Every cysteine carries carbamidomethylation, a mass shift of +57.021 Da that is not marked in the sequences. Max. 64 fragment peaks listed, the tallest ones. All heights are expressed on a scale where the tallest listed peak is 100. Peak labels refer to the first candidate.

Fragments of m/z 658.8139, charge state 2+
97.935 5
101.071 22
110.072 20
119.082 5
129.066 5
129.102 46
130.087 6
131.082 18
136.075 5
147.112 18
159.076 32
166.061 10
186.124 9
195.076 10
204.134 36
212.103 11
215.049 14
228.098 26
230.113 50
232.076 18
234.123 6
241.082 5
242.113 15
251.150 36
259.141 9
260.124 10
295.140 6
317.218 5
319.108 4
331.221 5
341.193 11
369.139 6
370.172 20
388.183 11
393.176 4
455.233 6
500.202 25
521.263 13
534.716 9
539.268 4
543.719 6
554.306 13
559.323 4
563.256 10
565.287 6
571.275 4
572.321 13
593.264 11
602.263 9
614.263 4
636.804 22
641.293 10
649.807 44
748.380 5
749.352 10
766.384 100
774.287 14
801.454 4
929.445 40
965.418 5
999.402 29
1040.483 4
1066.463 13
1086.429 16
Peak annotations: 147.112 -> y(1) +K | 204.134 -> y(2) +G | 341.193 -> y(3) +H | 455.233 -> y(4) +N | 554.306 -> y(5) +V | 766.384 -> y(7) +PD | 929.445 -> y(8) +Y | 159.076 -> b(2) +SA | 260.124 -> b(3) +T | 388.183 -> b(4) +Q | 129.102 -> y(1)-H2O | 130.087 -> y(1)-NH3 | 186.124 -> y(2)-H2O | 748.380 -> y(7)-H2O | 749.352 -> y(7)-NH3 | 1040.483 -> y(9)-NH3 | 242.113 -> b(3)-H2O | 370.172 -> b(4)-H2O | 131.082 -> a(2) | 649.807 -> parent-H2O++ | 212.103 -> internal-TQ-H2O | 230.113 -> internal-TQ | 393.176 -> internal-TQY | 563.256 -> internal-PDVNH | 101.071 -> imm Q | 110.072 -> imm H | 136.075 -> imm Y
What it could be:
* SATQYPDVNHGK (almost certain)
Calculated mass: 1315.6157 Da
Error: -1.8 ppm
Intensity explained: 60%
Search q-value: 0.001
Source protein: Malate dehydrogenase, cytoplasmic (NEMVEDRAFT_v1g185681, A7S4V3)
Protein positions: 188-199
Taxon: Nematostella vectensis
Residues whose order the peaks leave open: S1-A2, P6-D7

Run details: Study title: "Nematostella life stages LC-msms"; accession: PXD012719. The sample originates from Nematostella vectensis. Cleaved with trypsin. Mass spectrometer: Q Exactive. Fragmentation method: HCD.